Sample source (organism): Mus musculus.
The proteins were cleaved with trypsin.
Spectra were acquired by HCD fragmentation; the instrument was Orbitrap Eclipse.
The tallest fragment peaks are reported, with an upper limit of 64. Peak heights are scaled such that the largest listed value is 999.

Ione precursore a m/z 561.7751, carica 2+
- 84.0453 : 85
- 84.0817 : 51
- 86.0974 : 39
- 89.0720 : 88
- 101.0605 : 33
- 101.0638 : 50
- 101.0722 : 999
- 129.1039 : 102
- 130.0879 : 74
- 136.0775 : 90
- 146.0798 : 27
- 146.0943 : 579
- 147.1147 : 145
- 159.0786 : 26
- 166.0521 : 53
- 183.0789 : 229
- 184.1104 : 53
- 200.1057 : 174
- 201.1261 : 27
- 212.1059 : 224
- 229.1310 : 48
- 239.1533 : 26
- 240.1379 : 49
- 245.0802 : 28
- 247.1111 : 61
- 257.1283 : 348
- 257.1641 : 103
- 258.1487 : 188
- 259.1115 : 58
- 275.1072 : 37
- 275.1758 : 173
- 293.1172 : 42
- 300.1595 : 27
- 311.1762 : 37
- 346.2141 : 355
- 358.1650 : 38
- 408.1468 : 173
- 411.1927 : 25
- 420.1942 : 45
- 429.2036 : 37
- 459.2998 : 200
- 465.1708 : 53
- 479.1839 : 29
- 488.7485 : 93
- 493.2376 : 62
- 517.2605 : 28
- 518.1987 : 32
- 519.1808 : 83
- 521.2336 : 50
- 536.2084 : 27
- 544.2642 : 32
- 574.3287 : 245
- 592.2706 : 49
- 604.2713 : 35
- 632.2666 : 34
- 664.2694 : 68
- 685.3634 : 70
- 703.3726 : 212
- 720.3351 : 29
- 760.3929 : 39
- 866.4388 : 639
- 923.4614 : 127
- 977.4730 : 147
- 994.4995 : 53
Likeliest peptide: [Carbamidomethyl]-AQYEDIAQK (90%)
PTMs: carbamidomethylation on the N-terminus
Theoretical neutral mass: 1121.5353 Da
Bonds covered: 8 of 8
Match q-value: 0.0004
Measured neutral mass: 1121.536 Da
Assigned peaks:
y1: 147.1147
y2: 275.1758
y3: 346.2141
y4: 459.2998
y5: 574.3287
y6: 703.3726
y7: 866.4388
y8: 994.4995
b2: 257.1283
b3: 420.1942
b5: 664.2694
y1-H2O: 129.1039
y1-NH3: 130.0879
y2-H2O: 257.1641
y2-NH3: 258.1487
y6-H2O: 685.3634
y8-NH3: 977.4730
y8-H2O(2+): 488.7485
a1: 101.0722
a2: 229.1310
AQ internal: 200.1057
ED internal: 245.0802
YE-H2O internal: 275.1072
YE internal: 293.1172
DIA internal: 300.1595
EDI internal: 358.1650
YED internal: 408.1468
EDIA internal: 429.2036
YEDI internal: 521.2336
QYED internal: 536.2084
immonium E-H2O: 84.0453
immonium K-NH3: 84.0817
immonium L/I: 86.0974
immonium Y: 136.0775